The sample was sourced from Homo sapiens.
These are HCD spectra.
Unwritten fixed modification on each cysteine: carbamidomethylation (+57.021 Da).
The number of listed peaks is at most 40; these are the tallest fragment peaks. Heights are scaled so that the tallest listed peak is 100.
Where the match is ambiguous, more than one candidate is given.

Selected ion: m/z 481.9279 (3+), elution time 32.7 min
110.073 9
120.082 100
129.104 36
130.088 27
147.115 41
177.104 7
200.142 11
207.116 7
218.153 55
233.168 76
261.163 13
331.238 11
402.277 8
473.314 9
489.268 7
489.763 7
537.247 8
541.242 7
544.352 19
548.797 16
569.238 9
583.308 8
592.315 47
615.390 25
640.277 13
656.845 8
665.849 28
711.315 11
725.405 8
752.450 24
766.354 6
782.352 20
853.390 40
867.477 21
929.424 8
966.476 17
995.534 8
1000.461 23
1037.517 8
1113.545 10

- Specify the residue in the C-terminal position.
  Residue: lysine (K).

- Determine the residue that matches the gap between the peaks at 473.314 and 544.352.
  Delta = 71.038; match: alanine (A) (residue mass 71.037).

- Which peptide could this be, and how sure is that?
    IFSTQDHAAAAIAK, 0.99

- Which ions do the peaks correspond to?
  120.082 (immonium F); 233.168 (a2); 218.153 (y2); 592.315 (y12 2+); 147.115 (y1); 129.104 (y1-H2O); 665.849 (y13 2+); 130.088 (y1-NH3); 615.390 (y7); 752.450 (y8); 867.477 (y9); 544.352 (y6); 548.797 (y11 2+); 261.163 (b2); 331.238 (y3); 200.142 (y2-H2O); 1113.545 (b11); 110.073 (immonium H); 473.314 (y5); 656.845 (y13-H2O 2+); 995.534 (y10); 583.308 (y12-H2O 2+); 402.277 (y4); 489.763 (y10-NH3 2+); 489.268 (y10-H2O 2+)

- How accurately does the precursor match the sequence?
  The m/z calculates to 481.9245, so the error is +7.0 ppm.